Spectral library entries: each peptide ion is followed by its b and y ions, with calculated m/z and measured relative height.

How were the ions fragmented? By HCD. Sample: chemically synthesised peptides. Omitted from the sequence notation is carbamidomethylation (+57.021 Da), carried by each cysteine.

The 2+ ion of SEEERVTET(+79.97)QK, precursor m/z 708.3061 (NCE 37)
147.11 81 y1
217.08 95 b2
275.17 26 y2
631.27 70 b5
730.34 44 b6
831.38 81 b7
960.43 100 b8

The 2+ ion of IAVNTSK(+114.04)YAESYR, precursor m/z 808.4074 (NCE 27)
175.12 13 y1
185.13 75 b2
284.20 24 b3
338.18 10 y2
398.24 12 b4
425.21 43 y3
499.29 9 b5
554.26 31 y4
559.27 8 y8++
609.79 23 y9++
625.29 55 y5
666.81 57 y10++
716.35 71 y11++
751.87 62 y12++
788.36 100 y6
828.46 9 b7
991.52 10 b8
1030.50 47 y7
1062.56 6 b9
1117.53 89 y8
1191.60 5 b10
1218.57 75 y9
1332.62 89 y10
1431.69 17 y11
1502.72 6 y12

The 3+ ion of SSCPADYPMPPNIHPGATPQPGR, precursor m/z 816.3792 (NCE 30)
175.12 2 y1
329.19 3 y3
335.10 3 b3
440.74 1 y9++
554.30 5 y5
618.22 2 b6
655.35 2 y6
671.35 4 y13++
719.88 100 y14++
781.28 2 b7
783.41 3 y8
785.40 5 y15++
833.93 30 y16++
880.46 27 y9
915.46 15 y17++
972.97 6 y18++
1008.49 3 y19++
1017.52 9 y10
1057.02 9 y20++
1341.70 4 y13
1438.76 7 y14

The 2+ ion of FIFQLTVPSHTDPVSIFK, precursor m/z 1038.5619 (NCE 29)
147.11 3 y1
261.16 13 b2
294.18 27 y2
408.23 6 b3
494.30 6 y4
536.29 13 b4
614.32 4 y11++
649.37 7 b5
690.42 36 y6
750.42 7 b6
770.92 4 y14++
805.45 5 y7
906.49 8 y8
908.49 10 y16++
1227.64 100 y11
1326.71 14 y12
1386.71 10 b12
1427.75 27 y13
1540.84 10 y14
1669.86 3 b15

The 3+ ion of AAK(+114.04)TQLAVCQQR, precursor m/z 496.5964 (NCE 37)
143.08 6 b2
175.12 33 y1
303.18 9 y2
385.22 16 b3
431.24 25 y3
486.27 8 b4
591.27 100 y4
614.33 26 b5
690.34 78 y5
727.41 9 b6
761.37 52 y6
798.45 6 b7
874.46 11 y7
1103.56 6 y9